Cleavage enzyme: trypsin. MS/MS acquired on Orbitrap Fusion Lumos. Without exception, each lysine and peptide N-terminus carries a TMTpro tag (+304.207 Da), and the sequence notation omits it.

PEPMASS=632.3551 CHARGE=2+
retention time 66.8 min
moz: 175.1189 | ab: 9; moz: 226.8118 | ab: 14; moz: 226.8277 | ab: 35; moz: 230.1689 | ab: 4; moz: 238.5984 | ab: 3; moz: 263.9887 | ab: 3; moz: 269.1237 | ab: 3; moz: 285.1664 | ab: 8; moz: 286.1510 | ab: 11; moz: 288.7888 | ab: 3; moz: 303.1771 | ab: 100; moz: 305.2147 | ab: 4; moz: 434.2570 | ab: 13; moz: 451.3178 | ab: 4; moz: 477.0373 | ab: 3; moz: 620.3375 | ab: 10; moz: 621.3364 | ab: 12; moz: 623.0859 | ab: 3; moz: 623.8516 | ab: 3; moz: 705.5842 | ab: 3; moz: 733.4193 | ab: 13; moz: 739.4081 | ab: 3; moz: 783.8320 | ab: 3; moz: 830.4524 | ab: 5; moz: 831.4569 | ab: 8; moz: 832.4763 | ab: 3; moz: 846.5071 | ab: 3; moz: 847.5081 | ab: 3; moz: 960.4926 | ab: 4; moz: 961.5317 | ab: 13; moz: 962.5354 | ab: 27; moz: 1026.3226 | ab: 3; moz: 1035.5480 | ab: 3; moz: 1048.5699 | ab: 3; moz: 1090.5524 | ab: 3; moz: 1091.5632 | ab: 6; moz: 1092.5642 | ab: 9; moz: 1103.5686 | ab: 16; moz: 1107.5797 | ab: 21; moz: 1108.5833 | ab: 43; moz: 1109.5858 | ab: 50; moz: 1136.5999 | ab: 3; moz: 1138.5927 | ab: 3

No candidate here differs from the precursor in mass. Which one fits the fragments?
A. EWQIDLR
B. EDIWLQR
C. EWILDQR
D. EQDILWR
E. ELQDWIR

Answer: C
Matches among the b and y ions: 4 for A, 5 for B, 8 for C, 3 for D and 3 for E.

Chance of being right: 0.99
Annotation: 175.12 = y1; 285.17 = y2-H2O; 286.15 = y2-NH3; 303.18 = y2; 305.21 = cleaved tag; 434.26 = b1; 620.34 = b2; 733.42 = b3; 830.45 = y6; 846.51 = b4; 961.53 = b5